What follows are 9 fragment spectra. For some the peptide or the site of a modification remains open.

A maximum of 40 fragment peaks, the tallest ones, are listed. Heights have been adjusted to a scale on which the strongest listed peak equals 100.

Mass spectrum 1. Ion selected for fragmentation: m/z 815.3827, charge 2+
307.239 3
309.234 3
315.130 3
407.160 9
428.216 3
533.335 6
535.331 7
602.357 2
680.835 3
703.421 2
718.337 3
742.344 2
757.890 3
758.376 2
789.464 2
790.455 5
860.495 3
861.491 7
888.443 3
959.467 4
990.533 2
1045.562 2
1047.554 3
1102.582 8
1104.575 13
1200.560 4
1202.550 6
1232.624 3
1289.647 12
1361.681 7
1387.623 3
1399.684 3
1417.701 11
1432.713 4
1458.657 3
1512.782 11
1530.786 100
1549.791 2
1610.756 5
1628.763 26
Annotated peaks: b7 = 888.443; y6 = 742.344
Top hit: LQTLMDWEEAHEK
Certainty: 30%
Alternative assignments: none close

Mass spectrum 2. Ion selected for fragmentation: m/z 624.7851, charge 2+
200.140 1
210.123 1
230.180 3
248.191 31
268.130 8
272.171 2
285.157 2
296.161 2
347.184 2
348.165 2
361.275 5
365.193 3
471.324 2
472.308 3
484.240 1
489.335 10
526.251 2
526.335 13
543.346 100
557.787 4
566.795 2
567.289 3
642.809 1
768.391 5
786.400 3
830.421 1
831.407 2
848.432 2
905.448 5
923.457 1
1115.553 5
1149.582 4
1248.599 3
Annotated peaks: -
Top hit: none found

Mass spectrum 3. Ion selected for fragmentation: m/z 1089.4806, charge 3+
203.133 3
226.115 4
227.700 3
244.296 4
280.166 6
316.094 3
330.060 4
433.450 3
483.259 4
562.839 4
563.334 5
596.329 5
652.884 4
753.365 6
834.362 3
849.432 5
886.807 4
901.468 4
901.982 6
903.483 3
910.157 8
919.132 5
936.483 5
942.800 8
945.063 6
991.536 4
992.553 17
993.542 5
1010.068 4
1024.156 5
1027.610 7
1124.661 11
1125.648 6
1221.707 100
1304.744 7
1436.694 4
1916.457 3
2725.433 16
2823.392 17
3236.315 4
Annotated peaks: -
Top hit: unidentified

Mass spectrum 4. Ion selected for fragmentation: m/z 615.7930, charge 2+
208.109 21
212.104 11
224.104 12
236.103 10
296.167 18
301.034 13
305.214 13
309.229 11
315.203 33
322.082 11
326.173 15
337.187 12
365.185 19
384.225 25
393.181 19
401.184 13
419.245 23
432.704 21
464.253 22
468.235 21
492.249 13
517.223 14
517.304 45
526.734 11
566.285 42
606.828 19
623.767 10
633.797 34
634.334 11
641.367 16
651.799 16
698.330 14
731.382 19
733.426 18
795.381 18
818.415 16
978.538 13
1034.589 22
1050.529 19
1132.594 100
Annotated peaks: -
Top hit: not identified

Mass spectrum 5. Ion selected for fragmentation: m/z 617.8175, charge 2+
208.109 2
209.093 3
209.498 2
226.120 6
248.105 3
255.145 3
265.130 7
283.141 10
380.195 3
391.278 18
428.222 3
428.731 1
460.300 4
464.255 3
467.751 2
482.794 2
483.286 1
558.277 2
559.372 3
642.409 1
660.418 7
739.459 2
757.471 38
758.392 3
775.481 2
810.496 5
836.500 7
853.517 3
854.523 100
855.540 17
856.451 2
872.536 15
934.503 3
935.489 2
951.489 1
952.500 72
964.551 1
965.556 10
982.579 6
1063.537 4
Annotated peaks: -
Top hit: unidentified

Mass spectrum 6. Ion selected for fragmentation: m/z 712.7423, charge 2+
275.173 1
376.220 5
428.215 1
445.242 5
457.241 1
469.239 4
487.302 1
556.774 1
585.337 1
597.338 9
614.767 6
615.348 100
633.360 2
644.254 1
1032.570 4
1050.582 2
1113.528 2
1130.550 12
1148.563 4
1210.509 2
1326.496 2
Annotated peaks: -
Top hit: none found

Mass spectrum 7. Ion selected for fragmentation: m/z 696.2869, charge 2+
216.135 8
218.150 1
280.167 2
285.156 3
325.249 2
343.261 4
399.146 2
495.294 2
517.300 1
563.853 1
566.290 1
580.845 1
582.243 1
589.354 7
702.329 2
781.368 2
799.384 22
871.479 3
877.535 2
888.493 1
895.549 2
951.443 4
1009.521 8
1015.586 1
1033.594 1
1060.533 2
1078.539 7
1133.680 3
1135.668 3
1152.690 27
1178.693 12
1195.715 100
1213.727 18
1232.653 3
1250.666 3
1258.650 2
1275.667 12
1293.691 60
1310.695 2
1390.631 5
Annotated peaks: -
Top hit: no confident match

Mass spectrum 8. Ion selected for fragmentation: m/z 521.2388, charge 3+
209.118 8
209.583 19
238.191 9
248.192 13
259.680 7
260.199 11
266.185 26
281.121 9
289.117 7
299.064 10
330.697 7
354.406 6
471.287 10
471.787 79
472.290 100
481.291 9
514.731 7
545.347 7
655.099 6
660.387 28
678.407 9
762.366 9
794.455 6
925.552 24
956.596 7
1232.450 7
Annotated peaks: -
Top hit: none found

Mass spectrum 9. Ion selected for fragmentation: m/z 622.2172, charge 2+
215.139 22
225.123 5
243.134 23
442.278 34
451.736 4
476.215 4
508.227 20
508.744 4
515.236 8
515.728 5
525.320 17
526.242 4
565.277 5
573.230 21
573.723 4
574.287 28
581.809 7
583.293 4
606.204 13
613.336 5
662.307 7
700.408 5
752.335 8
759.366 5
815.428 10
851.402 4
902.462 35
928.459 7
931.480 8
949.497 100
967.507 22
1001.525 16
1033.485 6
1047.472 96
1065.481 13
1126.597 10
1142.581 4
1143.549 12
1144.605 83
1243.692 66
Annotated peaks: -
Top hit: unidentified

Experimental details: This one is from Homo sapiens. The peptides result from digestion with trypsin. The instrument was Q Exactive HF-X. Charge deconvolution was applied to those fragments whose charge was readable.